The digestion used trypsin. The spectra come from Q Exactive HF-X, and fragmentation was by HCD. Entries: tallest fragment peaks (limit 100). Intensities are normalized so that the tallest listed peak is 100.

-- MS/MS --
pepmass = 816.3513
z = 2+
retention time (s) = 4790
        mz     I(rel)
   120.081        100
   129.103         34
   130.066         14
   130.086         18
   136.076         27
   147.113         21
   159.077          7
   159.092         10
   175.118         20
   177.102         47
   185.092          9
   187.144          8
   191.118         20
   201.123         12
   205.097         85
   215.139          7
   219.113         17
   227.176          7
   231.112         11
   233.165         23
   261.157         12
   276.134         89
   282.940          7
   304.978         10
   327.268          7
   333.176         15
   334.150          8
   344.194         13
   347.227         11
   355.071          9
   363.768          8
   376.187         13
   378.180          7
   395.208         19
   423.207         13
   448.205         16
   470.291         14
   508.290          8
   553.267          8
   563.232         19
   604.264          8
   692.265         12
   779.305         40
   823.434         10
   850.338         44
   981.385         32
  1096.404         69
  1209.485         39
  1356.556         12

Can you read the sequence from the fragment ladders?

The 2+ precursor at m/z 816.3513 corresponds to a neutral mass of 1630.688 Da.

y ions, from the C-terminus, starting at water plus a proton (19.018):
y1 147.113: +128.095 = K
y(n) 333.176: +186.063 = possibly W, or A + D, or E + G
y(n) 448.205: +115.029 = D
y(n) 563.232: +115.027 = D
y(n) 692.265: +129.033 = E
y(n) 779.305: +87.040 = S
y(n) 850.338: +71.033 = A
y(n) 981.385: +131.047 = M
y(n) 1096.404: +115.019 = D
y(n) 1209.485: +113.081 = L/I
y(n) 1356.556: +147.071 = F
Last y -> MH+ (whole peptide): 275.14 = possibly F + Q, or K + M(+15.99)

Series: b; read from: N-terminus; start: a proton (1.007):
b2 205.097: +204.090 = possibly F + G
b3 276.134: +71.037 = A
b4 423.207: +147.073 = F

Combined: [gap 204.090]AFLDMASEDD[gap 186.063]K. These steps give only the mass of each gap. L = Leu or Ile.

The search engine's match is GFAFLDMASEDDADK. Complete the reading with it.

- GF: calculated 204.090, observed 204.090
- AD: calculated 186.064, observed 186.063
Total: 1630.682 Da calculated, 1630.688 Da from the precursor.

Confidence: secure
Ions assigned: 147.113 = y1, 333.176 = y3, 448.205 = y4, 563.232 = y5, 692.265 = y6, 779.305 = y7, 850.338 = y8, 981.385 = y9, 1096.404 = y10, 1209.485 = y11, 1356.556 = y12, 205.097 = b2, 276.134 = b3, 423.207 = b4, 129.103 = y1-H2O, 130.086 = y1-NH3, 177.102 = a2, 395.208 = a4, 159.077 = int AS, 191.118 = int FA-CO, 219.113 = int FA, 233.165 = int FL-CO, 261.157 = int FL, 376.187 = int FLD, 120.081 = immonium F